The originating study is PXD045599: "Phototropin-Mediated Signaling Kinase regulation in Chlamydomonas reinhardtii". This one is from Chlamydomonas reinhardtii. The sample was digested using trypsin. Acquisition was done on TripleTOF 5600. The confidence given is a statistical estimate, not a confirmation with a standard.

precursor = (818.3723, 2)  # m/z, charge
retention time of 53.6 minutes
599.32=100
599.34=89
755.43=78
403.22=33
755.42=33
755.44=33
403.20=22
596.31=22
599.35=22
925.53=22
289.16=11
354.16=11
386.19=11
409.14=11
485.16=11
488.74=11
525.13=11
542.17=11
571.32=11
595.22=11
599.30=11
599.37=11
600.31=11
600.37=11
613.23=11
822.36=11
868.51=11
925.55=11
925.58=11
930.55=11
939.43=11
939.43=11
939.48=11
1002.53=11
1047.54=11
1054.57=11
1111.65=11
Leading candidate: AGGGS[Phospho]DGEGLGVPVGGGGR
Posterior probability: 0.90
Lower-ranked matches: none in contention
Molecular formula: C62H103N22O28P
Monoisotopic mass: 1634.7050 Da
Error: +15.3 ppm
Residues whose order the peaks leave open: A1-D6, G11-V12, P13-V14, G17-R19
Assignments: 289.16 = y3 | 403.20 = y5 | 599.32 = y7 | 755.42 = y9 | 868.51 = y10 | 925.53 = y11 | 1054.57 = y12 | 525.13 = b6 | 939.43 = b12-98